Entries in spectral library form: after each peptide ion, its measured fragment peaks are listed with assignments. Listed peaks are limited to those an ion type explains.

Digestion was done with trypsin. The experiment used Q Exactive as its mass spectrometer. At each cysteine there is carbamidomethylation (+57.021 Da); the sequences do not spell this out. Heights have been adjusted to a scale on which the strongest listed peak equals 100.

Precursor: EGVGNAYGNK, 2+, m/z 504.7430
102.055 11.5 a1; 129.103 100.0 y1-H2O; 130.087 22.4 y1-NH3; 136.076 37.5 imm Y; 147.113 38.8 y1
159.077 5.6 a2; 169.062 31.4 b2-H2O; 172.072 18.7 int. GN; 187.072 30.4 b2; 235.108 4.0 int. AY
243.109 22.5 int. GNA; 261.156 19.2 y2; 268.130 19.0 b3-H2O; 292.131 3.5 int. AYG; 301.151 3.6 y3-NH3
318.178 62.2 y3; 325.151 6.6 b4-H2O; 439.191 6.4 b5-H2O; 481.242 32.2 y4; 510.235 8.7 b6-H2O
552.277 17.9 y5; 666.327 4.8 y6; 706.311 11.9 y7-NH3; 723.340 36.7 y7
Confidence in the match: 99%